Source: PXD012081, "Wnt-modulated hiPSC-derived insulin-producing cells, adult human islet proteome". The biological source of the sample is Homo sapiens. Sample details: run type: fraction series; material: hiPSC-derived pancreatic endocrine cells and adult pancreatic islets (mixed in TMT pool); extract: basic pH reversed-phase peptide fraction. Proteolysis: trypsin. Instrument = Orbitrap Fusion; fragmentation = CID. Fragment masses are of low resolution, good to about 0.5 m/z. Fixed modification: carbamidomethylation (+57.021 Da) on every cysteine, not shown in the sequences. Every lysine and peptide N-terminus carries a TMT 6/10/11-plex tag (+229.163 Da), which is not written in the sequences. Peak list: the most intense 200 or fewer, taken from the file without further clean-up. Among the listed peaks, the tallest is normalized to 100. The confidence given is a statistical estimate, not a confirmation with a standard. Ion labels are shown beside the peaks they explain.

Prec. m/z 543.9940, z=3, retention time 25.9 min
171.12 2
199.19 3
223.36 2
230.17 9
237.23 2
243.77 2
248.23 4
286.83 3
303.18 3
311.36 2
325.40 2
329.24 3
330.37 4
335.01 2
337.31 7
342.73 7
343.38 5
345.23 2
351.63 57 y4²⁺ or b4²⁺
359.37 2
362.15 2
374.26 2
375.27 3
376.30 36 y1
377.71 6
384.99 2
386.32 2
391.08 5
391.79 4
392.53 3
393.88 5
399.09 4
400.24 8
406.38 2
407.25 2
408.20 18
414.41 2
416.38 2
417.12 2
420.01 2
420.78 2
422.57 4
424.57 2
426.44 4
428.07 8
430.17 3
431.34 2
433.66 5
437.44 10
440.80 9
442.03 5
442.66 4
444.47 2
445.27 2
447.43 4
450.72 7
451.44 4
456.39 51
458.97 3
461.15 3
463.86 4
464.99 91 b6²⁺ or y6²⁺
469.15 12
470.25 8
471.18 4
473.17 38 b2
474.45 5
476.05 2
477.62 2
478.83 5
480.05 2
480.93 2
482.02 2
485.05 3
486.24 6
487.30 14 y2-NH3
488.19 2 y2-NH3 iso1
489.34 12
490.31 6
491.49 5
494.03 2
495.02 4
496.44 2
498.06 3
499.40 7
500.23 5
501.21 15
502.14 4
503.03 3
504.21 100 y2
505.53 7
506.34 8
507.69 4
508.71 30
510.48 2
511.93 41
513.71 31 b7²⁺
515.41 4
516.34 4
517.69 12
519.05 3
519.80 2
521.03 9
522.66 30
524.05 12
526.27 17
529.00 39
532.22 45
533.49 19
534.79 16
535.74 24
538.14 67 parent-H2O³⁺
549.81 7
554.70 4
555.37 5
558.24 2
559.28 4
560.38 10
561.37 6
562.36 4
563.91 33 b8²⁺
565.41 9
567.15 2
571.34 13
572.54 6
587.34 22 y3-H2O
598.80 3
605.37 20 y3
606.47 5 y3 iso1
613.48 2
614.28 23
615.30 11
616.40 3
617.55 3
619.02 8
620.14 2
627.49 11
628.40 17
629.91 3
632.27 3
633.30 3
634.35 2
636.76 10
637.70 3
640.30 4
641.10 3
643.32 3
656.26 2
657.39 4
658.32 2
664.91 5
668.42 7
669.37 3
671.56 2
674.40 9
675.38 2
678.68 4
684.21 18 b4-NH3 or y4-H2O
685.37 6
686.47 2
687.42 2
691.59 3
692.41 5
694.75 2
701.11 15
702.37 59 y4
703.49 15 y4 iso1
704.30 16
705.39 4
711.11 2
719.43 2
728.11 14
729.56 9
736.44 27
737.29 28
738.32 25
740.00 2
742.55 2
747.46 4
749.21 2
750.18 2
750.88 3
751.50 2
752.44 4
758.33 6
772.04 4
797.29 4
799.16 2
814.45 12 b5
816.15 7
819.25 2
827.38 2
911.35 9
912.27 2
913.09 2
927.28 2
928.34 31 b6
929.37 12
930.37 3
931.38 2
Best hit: RSVELNPTQK
ID confidence: confident
Mods: only the fixed ones
Monoisotopic mass: 1628.9615 Da
Precursor error: -0.8 ppm
Share of listed intensity explained: 35%
Cleavages seen: 6 of 9
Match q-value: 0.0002
Neutral mass: 1628.960 Da
Stretches of unproven order: R1-S2, V3-L5